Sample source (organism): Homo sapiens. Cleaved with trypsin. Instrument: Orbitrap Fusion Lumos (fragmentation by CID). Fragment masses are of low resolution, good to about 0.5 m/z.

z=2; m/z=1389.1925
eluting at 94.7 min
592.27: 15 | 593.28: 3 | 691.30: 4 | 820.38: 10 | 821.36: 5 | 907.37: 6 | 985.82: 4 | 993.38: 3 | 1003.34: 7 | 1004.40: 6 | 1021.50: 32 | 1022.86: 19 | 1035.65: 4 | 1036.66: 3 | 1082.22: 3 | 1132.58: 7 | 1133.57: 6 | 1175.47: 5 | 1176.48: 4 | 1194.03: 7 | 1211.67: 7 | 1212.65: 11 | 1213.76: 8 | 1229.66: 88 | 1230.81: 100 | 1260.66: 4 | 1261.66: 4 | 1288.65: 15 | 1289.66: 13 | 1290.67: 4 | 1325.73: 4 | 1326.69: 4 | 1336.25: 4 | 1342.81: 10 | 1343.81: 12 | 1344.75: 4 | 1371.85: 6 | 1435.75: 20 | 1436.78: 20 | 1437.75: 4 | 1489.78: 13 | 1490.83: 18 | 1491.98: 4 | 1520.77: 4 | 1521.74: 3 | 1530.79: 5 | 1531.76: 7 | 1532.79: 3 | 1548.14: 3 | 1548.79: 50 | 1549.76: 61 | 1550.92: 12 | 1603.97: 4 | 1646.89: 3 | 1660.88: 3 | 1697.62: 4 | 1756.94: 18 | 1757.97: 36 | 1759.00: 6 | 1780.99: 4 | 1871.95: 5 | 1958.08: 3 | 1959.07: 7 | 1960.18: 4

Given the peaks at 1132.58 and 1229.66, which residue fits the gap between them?
The residue matching the gap of 97.08 is proline (P), residue mass 97.05.

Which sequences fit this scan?
[TMT6plex]-SC[Carbamidomethyl]DVESNPGIFLPPGTQAEFNLR
Conf.: 99%
Competing matches: none

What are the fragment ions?
1229.66 (y11), 1548.79 (b12), 1021.50 (b7), 1435.75 (b11), 1436.78 (b11 13C), 1756.94 (y16), 592.27 (b3), 1288.65 (b10), 1289.66 (b10 13C), 1489.78 (y13), 1212.65 (y11-NH3), 820.38 (b5), 1342.81 (y12), 1213.76 (y11-NH3 13C), 1132.58 (y10), 1211.67 (y11-H2O), 1531.76 (b12-NH3), 1003.34 (b7-H2O), 907.37 (b6), 1133.57 (y10 13C), 1175.47 (b9), 821.36 (b5 13C), 1530.79 (b12-H2O), 1325.73 (y12-NH3), 1176.48 (b9 13C), 1520.77 (a12), 691.30 (b4), 1326.69 (y12-NH3 13C), 1260.66 (a10), 593.28 (b3 13C), 1958.08 (y18), 1532.79 (b12-NH3 13C), 993.38 (a7)

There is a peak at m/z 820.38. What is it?
The peak at m/z 820.38 is b5: the first 5 residues (SCDVE), charge 1+.